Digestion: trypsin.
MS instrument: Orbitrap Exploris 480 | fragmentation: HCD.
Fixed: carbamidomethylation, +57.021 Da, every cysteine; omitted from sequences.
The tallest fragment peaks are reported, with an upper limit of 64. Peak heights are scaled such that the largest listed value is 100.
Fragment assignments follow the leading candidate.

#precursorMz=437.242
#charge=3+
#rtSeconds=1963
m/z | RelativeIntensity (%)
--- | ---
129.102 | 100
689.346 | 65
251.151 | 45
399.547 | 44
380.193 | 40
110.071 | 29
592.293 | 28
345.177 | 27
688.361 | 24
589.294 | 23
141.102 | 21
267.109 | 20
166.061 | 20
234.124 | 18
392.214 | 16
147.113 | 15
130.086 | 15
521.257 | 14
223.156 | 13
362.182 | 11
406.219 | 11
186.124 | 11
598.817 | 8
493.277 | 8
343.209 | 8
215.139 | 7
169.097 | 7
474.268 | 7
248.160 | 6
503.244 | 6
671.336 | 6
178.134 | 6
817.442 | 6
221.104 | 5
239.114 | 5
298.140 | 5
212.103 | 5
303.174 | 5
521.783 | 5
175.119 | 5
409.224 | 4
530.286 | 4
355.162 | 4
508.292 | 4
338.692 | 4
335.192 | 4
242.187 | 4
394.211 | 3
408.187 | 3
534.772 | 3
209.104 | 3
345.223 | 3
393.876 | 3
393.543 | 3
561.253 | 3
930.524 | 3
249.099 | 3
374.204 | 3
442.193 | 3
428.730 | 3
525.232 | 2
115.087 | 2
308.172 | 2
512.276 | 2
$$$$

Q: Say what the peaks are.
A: immonium H at 110.071, y1-H2O at 129.102, y1-NH3 at 130.086, internal PA-CO at 141.102, y1 at 147.113, internal PA at 169.097, a2 at 223.156, internal HE-CO at 239.114, internal LK at 242.187, y2 at 248.160, internal HE-H2O at 249.099, b2 at 251.151, internal HE at 267.109, internal PAE at 298.140, y3 at 335.192, y7 2+ at 345.177, internal PAEG at 355.162, b3-H2O at 362.182, y4-H2O at 374.204, b3 at 380.193, y4 at 392.214, y11 3+ at 399.547, y8 2+ at 409.224, internal PAEGS at 442.193, b4 at 493.277, y5-H2O at 503.244, internal HELK at 508.292, y5 at 521.257, y10 2+ at 530.286, y6 at 592.293, y11 2+ at 598.817, y7-H2O at 671.336, y7 at 689.346, y8 at 817.442, y9 at 930.524

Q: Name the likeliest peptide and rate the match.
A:
- LHELKPAEGSTK 99%